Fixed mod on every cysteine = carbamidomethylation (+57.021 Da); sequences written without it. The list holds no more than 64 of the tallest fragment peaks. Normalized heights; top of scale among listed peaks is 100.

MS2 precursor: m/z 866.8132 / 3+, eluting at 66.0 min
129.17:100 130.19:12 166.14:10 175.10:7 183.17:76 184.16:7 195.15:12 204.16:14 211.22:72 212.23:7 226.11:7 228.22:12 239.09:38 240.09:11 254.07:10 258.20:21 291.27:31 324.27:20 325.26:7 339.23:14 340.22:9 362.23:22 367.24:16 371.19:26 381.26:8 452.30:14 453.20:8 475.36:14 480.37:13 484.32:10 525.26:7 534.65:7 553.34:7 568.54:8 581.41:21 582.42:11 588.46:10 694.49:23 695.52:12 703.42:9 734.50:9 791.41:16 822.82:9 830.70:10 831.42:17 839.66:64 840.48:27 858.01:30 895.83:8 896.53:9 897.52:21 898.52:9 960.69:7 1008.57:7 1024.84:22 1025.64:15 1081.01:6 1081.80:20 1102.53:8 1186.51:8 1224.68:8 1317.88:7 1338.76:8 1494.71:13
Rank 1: VKPIIGAELPIENAQQGHDLLASGK
Confidence in the match: 0.99
PTMs: none | Elemental formula: C115H192N32O36 | Precursor error: +0.0 ppm | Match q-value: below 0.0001 | From protein: Quinone oxidoreductase (MSMEG_6362, A0R5Y8) | Species: Mycolicibacterium smegmatis
What each peak is:
129.17 100 y1-H2O+
130.19 12 unassigned
166.14 10 unassigned
175.10 7 unassigned
183.17 76 unassigned
184.16 7 unassigned
195.15 12 unassigned
204.16 14 y2+
211.22 72 b2-NH3+
212.23 7 unassigned
226.11 7 unassigned
228.22 12 b2+
239.09 38 unassigned
240.09 11 unassigned
254.07 10 unassigned
258.20 21 unassigned
291.27 31 y3+
324.27 20 unassigned
325.26 7 b3+
339.23 14 unassigned
340.22 9 unassigned
362.23 22 y4+
367.24 16 unassigned
371.19 26 unassigned
381.26 8 unassigned
452.30 14 unassigned
453.20 8 unassigned
475.36 14 y5+
480.37 13 unassigned
484.32 10 unassigned
525.26 7 unassigned
534.65 7 unassigned
553.34 7 unassigned
568.54 8 unassigned
581.41 21 unassigned
582.42 11 unassigned
588.46 10 y6+
694.49 23 unassigned
695.52 12 unassigned
703.42 9 y7+
734.50 9 y14++
791.41 16 unassigned
822.82 9 unassigned
830.70 10 y16-H2O++
831.42 17 unassigned
839.66 64 y16++
840.48 27 y8+
858.01 30 unassigned
895.83 8 y17++
896.53 9 unassigned
897.52 21 y9+
898.52 9 y9+ iso1
960.69 7 y18++
1008.57 7 y10-NH3+
1024.84 22 y20++
1025.64 15 unassigned
1081.01 6 y21++
1081.80 20 unassigned
1102.53 8 unassigned
1186.51 8 y23++
1224.68 8 y12+
1317.88 7 unassigned
1338.76 8 y13+
1494.71 13 unassigned

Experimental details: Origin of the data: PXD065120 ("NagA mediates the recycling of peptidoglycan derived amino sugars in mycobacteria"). The sample was prepared from Mycolicibacterium smegmatis. The protease here was trypsin. MS/MS acquired on Orbitrap Fusion. MS2 resolution: low (0.5 m/z tolerance).